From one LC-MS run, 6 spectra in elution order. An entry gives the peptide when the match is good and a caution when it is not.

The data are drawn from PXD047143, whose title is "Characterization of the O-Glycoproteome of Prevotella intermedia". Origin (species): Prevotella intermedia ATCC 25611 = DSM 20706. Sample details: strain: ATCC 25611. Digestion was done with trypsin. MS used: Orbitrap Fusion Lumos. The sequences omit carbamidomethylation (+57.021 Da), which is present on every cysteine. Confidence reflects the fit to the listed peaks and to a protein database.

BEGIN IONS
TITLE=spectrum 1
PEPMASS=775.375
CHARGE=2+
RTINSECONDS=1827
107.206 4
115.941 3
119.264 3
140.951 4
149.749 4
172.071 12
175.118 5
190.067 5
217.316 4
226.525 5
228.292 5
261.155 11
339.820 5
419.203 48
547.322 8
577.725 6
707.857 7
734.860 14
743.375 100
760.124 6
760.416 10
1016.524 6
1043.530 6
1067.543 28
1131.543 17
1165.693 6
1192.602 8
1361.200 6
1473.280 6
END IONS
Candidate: RFDPEVEAVM[Oxidation]NAR (60%)
Matched peaks: [(175.118, "y1"), (419.203, "b3"), (743.375, "precursor-CH4SO++"), (1043.530, "b9"), (1067.543, "y10-CH4SO"), (1131.543, "y10")]

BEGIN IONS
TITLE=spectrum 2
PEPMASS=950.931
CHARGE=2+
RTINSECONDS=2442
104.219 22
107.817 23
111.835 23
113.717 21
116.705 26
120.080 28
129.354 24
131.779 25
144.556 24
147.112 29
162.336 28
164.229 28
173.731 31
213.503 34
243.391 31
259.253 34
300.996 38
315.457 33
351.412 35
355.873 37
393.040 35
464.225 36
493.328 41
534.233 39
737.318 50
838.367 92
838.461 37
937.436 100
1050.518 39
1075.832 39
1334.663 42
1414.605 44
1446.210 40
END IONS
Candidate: FTENEETIVTANDFDR (90%)
Matched peaks: [(120.080, "immonium F"), (534.233, "y4-H2O"), (737.318, "y6"), (838.367, "y7"), (937.436, "y8"), (1050.518, "y9")]

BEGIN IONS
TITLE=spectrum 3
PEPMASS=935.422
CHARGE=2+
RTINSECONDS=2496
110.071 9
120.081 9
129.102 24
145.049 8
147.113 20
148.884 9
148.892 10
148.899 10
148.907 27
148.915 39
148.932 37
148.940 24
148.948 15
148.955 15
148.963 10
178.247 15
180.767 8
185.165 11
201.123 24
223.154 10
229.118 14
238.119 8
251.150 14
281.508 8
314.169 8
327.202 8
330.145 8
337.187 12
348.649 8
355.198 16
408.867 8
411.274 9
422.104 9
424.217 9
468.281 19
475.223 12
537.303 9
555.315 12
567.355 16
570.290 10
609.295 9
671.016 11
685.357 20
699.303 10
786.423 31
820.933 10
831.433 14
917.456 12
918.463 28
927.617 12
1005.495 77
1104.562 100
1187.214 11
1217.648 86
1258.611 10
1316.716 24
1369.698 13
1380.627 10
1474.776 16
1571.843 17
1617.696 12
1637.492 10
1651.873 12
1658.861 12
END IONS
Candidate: unknown
Seems to contain ions of: IVSPGTVIVSSGAEVSNVR, 2+, precursor 936.01. Ions: b6 555.315, y8 831.433, y9 918.463, y10 1005.495, y11 1104.562, y12 1217.648, y13 1316.716, y15 1474.776, y16 1571.843, y17 1658.861

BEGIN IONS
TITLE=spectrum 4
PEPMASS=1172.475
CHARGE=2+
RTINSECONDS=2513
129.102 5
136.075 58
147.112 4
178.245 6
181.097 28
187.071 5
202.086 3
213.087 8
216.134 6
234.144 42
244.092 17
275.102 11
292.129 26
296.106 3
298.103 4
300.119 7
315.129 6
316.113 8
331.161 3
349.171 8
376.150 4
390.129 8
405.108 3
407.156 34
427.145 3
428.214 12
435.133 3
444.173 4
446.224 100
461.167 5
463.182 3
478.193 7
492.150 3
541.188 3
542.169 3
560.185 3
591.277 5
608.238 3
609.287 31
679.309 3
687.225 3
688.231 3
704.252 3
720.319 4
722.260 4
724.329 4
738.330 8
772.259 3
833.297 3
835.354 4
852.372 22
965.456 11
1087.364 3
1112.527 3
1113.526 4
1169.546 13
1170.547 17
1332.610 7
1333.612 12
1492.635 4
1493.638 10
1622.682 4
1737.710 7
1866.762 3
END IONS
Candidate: no reliable match
Seems to contain ions of: YQDAEDECYGFINEYPDSK, 2+, precursor 1171.97. Ions: y1 147.112, y2 234.144, b2 292.129, y3 349.171, b3 407.156, y4 446.224, b4 478.193, y5 609.287, b6 722.260, y6 738.330, y7 852.372, y8 965.456, y9 1112.527, y10 1169.546, y11 1332.610, y12 1492.635

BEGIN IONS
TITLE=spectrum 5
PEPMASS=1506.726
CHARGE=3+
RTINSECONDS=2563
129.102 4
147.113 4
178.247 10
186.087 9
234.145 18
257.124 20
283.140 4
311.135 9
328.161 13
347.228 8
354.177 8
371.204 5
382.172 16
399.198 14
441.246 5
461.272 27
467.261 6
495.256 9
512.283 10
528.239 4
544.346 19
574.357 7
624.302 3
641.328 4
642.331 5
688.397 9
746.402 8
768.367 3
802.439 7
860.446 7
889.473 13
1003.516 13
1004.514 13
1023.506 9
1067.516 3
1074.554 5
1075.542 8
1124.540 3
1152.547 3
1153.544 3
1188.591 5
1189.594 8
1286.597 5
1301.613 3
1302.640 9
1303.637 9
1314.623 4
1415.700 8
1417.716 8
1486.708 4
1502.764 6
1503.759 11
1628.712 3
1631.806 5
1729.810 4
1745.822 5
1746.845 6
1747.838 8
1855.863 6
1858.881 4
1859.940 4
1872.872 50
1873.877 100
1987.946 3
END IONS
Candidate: no reliable match

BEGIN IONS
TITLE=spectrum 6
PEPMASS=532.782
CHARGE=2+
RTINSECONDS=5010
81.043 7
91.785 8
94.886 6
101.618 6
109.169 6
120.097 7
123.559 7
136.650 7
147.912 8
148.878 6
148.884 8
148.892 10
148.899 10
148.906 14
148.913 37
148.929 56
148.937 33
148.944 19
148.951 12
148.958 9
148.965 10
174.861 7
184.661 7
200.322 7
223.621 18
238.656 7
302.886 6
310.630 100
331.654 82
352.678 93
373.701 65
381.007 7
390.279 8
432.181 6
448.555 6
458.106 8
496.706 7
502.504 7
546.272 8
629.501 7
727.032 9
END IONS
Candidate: none found